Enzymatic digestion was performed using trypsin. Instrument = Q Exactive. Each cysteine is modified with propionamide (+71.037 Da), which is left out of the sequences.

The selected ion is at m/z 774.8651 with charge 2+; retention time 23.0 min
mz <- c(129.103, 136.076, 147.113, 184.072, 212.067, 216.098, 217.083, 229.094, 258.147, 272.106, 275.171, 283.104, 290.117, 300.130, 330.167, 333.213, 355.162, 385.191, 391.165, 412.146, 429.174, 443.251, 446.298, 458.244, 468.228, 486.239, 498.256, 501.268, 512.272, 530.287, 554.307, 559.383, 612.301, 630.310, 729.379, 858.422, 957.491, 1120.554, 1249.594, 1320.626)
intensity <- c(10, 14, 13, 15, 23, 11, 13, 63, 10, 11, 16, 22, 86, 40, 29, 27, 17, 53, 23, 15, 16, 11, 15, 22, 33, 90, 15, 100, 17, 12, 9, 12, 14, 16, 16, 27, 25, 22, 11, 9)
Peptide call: NNAEYVEVEPEQK
Match probability: 99%
Modifications: none | Monoisotopic mass: 1547.7104 Da | Precursor mass error: +3.4 ppm | Bonds covered: 10 of 12 | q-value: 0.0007
Assigned peaks:
y1: 147.113
y2: 275.171
y4: 501.268
y5: 630.310
y6: 729.379
y7: 858.422
y8: 957.491
y9: 1120.554
y10: 1249.594
y11: 1320.626
b2: 229.094
b3: 300.130
b4: 429.174
y1-H2O: 129.103
y2-NH3: 258.147
y5-H2O: 612.301
b2-NH3: 212.067
b3-NH3: 283.104
b4-NH3: 412.146
internal PEQ: 355.162
imm(Y): 136.076